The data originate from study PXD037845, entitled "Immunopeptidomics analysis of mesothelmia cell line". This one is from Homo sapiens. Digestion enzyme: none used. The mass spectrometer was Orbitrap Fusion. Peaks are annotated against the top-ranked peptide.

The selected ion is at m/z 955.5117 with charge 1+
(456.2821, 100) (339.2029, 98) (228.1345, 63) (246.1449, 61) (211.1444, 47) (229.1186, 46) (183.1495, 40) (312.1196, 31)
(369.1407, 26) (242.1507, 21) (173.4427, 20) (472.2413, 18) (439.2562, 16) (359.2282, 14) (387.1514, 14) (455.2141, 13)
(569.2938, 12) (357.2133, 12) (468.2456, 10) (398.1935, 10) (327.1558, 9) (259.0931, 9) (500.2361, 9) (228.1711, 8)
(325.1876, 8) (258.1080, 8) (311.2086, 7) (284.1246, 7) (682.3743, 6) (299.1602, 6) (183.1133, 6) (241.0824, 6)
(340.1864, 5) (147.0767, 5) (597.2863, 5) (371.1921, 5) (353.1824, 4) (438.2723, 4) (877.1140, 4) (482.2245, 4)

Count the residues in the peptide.
It has 9 residues.

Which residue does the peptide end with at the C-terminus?
Valine (V)

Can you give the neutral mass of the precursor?
That works out to 954.504 Da: (m/z − 1.00728) × 1.

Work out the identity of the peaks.
246.1449 -> y2 +QV, 359.2282 -> y3 +L, 456.2821 -> y4 +P, 259.0931 -> b2 +EE, 387.1514 -> b4 +AG, 500.2361 -> b5 +L, 597.2863 -> b6 +P, 228.1345 -> y2-H2O, 438.2723 -> y4-H2O, 439.2562 -> y4-NH3, 369.1407 -> b4-H2O, 482.2245 -> b5-H2O, 472.2413 -> a5, 569.2938 -> a6, 242.1507 -> AGL internal, 258.1080 -> EAG internal, 339.2029 -> PLQ internal, 371.1921 -> EAGL internal

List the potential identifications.
#1 EEAGLPLQV [confident]

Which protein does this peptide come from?
ETS domain-containing protein Elk-1 (ELK1, P19419), residues 211 to 219.

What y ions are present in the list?
y2, y3 and y4.

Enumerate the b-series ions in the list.
b2, b4, b5 and b6.